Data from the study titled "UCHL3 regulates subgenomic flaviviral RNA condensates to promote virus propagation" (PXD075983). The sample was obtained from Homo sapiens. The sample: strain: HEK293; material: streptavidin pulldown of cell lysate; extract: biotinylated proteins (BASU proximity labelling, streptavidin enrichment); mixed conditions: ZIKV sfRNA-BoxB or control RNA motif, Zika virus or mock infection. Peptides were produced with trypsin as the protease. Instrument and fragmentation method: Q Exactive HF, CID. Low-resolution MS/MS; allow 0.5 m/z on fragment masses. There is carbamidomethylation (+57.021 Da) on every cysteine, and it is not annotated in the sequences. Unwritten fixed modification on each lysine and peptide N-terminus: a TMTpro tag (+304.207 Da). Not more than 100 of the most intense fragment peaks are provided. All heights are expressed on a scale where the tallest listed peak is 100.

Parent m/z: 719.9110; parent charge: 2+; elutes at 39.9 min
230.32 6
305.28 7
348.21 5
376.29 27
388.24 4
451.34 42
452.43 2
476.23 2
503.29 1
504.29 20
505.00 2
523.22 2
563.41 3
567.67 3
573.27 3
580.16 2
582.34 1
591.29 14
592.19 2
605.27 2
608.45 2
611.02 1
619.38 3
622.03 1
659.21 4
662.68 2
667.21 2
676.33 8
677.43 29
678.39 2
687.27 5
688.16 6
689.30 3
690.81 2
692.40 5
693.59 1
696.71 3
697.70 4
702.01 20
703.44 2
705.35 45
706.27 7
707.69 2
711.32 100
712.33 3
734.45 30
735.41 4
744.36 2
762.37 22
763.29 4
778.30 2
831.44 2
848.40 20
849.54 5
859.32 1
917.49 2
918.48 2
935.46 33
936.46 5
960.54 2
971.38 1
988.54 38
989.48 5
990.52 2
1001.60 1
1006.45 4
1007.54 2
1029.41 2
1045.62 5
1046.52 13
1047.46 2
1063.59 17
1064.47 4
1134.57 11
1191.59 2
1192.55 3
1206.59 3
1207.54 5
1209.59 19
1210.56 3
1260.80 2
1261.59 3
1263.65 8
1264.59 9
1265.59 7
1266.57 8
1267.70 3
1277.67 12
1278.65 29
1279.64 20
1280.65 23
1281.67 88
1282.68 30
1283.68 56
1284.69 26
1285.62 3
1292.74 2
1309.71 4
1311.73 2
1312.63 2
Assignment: AQSNGPEK (firm, 99%)
Mods: only the fixed ones
Molecular formula: C49[13C]14H105N13[15N]4O20
Mass error: +0.1 ppm
Intensity explained: 49%
Cleavages seen: 6 of 7
Protein: Afadin (AFDN, P55196)
Position in protein: 140-147
Precursor neutral mass: 1437.807 Da
Stretches of unproven order: P6-E7
Marked peaks: 451.34 -> y1 | 677.43 -> y3 | 734.45 -> y4 | 848.40 -> y5 | 935.46 -> y6 | 1063.59 -> y7 | 376.29 -> b1 | 504.29 -> b2 | 591.29 -> b3 | 705.35 -> b4 | 762.37 -> b5 | 988.54 -> b7 | 1045.62 -> y7-H2O | 1046.52 -> y7-NH3 | 573.27 -> b3-H2O | 348.21 -> a1 | 476.23 -> a2 | 711.32 -> prec-H2O++ | 452.43 -> y1 M+1 | 592.19 -> b3 M+1 | 678.39 -> y3 M+1 | 706.27 -> b4 M+1 | 735.41 -> y4 M+1 | 763.29 -> b5 M+1 | 849.54 -> y5 M+1 | 936.46 -> y6 M+1 | 989.48 -> b7 M+1 | 1047.46 -> y7-NH3 M+1 | 1064.47 -> y7 M+1